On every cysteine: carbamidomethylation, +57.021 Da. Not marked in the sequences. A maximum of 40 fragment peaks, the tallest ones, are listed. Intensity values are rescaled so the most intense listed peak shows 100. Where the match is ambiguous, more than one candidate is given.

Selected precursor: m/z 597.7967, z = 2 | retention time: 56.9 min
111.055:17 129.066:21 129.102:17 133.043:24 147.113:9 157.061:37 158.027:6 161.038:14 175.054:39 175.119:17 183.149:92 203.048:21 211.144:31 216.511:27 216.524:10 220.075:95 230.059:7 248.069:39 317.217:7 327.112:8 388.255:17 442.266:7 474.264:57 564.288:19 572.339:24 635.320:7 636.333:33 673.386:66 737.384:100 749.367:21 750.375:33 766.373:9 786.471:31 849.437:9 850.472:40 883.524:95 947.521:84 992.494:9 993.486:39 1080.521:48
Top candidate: CSPITTM[Oxidation]AGIK, almost certain, 99%
Elemental formula: C49H87N13O17S2
Explained intensity: 70%
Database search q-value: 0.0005
Neutral mass: 1193.579 Da
Order not shown by the fragments: C1-S2, T6-M7, G9-I10
Peak identities:
111.055 17 n/a
129.066 21 internal-AG
129.102 17 y1-H2O
133.043 24 a1
147.113 9 y1
157.061 37 n/a
158.027 6 n/a
161.038 14 n/a
175.054 39 n/a
175.119 17 n/a
183.149 92 internal-PI-CO
203.048 21 n/a
211.144 31 internal-PI
216.511 27 n/a
216.524 10 n/a
220.075 95 a2
230.059 7 b2-H2O
248.069 39 b2
317.217 7 y3
327.112 8 b3-H2O
388.255 17 y4
442.266 7 y9-CH4SO(2+)
474.264 57 y9(2+)
564.288 19 n/a
572.339 24 y6-CH4SO
635.320 7 n/a
636.333 33 y6
673.386 66 y7-CH4SO
737.384 100 y7
749.367 21 n/a
750.375 33 n/a
766.373 9 n/a
786.471 31 y8-CH4SO
849.437 9 n/a
850.472 40 y8
883.524 95 y9-CH4SO
947.521 84 y9
992.494 9 n/a
993.486 39 n/a
1080.521 48 n/a

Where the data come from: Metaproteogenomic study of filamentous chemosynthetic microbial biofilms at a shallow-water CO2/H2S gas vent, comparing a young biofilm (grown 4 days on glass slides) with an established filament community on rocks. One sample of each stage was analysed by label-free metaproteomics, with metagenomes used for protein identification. Conditions of this sample: organism: microbial mat metagenome (Epsilon- and Gammaproteobacteria); material: filamentous microbial biofilm; setting: shallow-water marine gas vent, about 3 m depth; extract: total protein, Laemmli buffer and urea, in-gel trypsin digest; method: label-free nanoLC-MS/MS, C18, Q Exactive HF, data-dependent acquisition. Peptides were generated by digestion with trypsin.